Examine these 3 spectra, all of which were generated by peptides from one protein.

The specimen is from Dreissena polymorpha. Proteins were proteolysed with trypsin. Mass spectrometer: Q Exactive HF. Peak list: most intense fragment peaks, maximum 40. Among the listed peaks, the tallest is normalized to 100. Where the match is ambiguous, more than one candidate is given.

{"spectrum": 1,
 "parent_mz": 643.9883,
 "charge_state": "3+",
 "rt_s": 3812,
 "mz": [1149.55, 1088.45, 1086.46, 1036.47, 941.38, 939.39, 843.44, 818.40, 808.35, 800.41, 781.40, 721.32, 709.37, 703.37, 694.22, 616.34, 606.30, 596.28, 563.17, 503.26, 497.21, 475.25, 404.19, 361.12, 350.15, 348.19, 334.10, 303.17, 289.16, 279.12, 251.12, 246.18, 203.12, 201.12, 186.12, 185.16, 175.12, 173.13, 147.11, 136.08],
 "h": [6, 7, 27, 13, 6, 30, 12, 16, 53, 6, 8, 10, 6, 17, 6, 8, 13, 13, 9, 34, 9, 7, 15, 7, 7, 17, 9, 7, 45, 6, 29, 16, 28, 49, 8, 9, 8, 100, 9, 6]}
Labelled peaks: 175.12 y1 +R, 289.16 y3 +GG, 404.19 y4 +D, 503.26 y5 +V, 616.34 y6 +I, 703.37 y7 +S, 818.40 y8 +D, 1036.47 y10 +SM, 1149.55 y11 +I, 186.12 b2 +GK, 781.40 b7, 350.15 internal-PDH, 497.21 internal-PDHF, 596.28 internal-PDHFV, 709.37 internal-PDHFVI
Top candidate: GKPDHFVISMDSIVDGGR (99%)
Likely co-fragmented peptide: SLFMSDMNDVK, charge 2, m/z 643.79; its peaks: 147.11 y1, 201.12 b2, 246.18 y2, 348.19 b3, 475.25 y4, 606.30 y5, 721.32 y6, 808.35 y7, 939.39 y8, 1086.46 y9

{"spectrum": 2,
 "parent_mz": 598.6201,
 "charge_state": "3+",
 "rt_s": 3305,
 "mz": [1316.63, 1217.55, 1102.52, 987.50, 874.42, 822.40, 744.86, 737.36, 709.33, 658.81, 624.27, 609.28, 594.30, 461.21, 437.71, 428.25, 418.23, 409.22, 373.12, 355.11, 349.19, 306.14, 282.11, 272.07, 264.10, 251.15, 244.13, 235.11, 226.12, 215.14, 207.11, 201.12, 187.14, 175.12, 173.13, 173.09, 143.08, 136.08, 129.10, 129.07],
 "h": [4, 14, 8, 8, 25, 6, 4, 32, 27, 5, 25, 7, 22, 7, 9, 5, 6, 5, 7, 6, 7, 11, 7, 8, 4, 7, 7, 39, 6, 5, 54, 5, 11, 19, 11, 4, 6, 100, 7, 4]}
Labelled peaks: 175.12 y1 +R, 461.21 y4 +NGD, 624.27 y5 +Y, 737.36 y6 +L, 874.42 y7 +H, 437.71 y7^2+, 987.50 y8 +L, 1102.52 y9 +D, 1217.55 y10 +D, 609.28 y10^2+, 1316.63 y11 +V, 658.81 y11^2+, 709.33 y12^2+ +T, 744.86 y13^2+ +A, 235.11 b2 +YA, 306.14 b3 +A, 207.11 a2, 143.08 internal-AA, 173.09 internal-AT, 173.13 internal-TV-CO, 201.12 internal-TV, 226.12 internal-AAT-H2O, 244.13 internal-AAT, 251.15 internal-LH, 136.08 imm. Y
Top candidate: YAAATVDDLHLYNGDR (99%)

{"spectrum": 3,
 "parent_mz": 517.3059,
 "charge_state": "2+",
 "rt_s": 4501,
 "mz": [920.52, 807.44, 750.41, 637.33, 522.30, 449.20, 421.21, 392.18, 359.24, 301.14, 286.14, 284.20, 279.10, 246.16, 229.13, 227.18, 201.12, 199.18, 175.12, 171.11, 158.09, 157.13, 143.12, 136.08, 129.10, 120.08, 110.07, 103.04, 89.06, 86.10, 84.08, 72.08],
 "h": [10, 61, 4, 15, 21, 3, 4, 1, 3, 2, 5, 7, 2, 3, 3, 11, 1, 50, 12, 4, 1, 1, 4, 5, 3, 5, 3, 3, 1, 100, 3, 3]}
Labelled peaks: 175.12 y1 +R, 246.16 y2 +A, 359.24 y3 +I, 522.30 y4 +Y, 637.33 y5 +D, 750.41 y6 +L, 807.44 y7 +G, 920.52 y8 +L, 227.18 b2 +LL, 284.20 b3 +G, 158.09 y1-NH3, 229.13 y2-NH3, 199.18 a2, 143.12 internal-LG-CO, 171.11 internal-LG, 279.10 internal-DY, 286.14 internal-GLD, 392.18 internal-LDY, 449.20 internal-GLDY, 86.10 imm. L/I, 136.08 imm. Y
Top candidate: LLGLDYIAR (99%)

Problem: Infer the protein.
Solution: Uncharacterized protein (DPMN_186670, A0A9D4DQ24).

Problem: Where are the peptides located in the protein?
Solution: YAAATVDDLHLYNGDR (425-440), LLGLDYIAR (443-451), GKPDHFVISMDSIVDGGR (666-683).

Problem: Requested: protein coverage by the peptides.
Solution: 43 of its 1428 residues (3%).